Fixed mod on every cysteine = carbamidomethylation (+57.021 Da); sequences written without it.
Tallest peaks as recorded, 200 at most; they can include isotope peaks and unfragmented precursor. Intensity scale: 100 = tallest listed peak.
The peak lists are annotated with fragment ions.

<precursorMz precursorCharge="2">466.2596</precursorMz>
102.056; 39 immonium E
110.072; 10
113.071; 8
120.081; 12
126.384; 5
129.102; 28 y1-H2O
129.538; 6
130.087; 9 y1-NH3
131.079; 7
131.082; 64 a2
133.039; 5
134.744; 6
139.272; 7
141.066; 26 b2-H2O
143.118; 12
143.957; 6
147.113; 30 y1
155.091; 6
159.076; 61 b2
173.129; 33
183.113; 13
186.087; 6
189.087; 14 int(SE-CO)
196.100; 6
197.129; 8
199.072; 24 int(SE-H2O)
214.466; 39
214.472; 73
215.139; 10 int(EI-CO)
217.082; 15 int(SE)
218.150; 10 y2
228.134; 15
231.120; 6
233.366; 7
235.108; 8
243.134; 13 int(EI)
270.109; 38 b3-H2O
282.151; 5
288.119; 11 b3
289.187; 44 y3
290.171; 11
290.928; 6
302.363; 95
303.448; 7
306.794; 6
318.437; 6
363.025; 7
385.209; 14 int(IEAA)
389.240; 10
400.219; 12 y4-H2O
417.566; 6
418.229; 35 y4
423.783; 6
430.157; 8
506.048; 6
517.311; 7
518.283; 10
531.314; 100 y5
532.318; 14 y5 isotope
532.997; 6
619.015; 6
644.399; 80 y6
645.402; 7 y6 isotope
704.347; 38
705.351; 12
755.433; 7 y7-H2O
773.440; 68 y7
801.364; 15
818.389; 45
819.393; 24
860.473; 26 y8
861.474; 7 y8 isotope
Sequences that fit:
1. ASEIIEAAK	very high, 99%
Molecular formula: C40H70N10O15 | Monoisotopic mass: 930.5022 Da | Precursor error: +2.6 ppm | Share of listed intensity explained: 56% | Source protein: ATP synthase subunit b (atpF, Q5ZR97) | Location: 83-91 | Measured neutral mass: 930.505 Da | Residues the ladder does not order: none

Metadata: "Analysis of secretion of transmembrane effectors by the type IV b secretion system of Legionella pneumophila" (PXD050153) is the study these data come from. The sample originates from Legionella pneumophila. The proteins were cleaved with trypsin. For these measurements the instrument was Q Exactive and fragmentation was done by HCD.